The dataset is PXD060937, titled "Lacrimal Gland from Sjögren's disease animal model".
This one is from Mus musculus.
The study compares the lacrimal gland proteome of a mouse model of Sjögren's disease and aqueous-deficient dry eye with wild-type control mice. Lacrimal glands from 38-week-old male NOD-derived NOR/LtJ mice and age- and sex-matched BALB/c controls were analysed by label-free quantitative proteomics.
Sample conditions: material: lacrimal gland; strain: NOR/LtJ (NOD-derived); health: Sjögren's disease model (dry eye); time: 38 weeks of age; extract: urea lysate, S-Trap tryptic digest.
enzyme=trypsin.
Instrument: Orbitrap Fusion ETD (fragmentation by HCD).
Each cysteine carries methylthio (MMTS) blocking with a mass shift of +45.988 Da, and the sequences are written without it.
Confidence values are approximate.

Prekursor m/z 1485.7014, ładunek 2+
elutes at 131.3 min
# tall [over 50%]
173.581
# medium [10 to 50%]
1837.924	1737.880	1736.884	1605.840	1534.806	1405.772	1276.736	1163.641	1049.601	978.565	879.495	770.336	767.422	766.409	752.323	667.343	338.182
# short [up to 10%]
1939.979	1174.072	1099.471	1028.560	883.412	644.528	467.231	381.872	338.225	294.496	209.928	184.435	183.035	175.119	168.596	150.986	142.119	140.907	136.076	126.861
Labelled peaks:
imm. Y: 136.076
y1: 175.119
y2: 338.182
y3: 467.231
y5: 667.343
b6-H2O: 752.323
y6: 766.409
b6: 770.336
y7: 879.495
b7: 883.412
y8: 978.565
y9: 1049.601
y10: 1163.641
y11: 1276.736
y12: 1405.772
y13: 1534.806
y14: 1605.840
y15: 1736.884
y15+i: 1737.880
y16: 1837.924
Top hit: ISYYDQLCTTMAEELNAVIVSIEYR
Conf.: 0.99
Also possible: nothing close
Modified residues: only the fixed ones
Calculated mass: 2969.3861 Da
Precursor mass error: +0.7 ppm
Explained intensity: 64%
Bond coverage: 17 of 24
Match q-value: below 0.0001
Protein: Neutral cholesterol ester hydrolase 1 (Nceh1, Q8BLF1)
Taxon: Mus musculus
Neutral mass: 2969.388 Da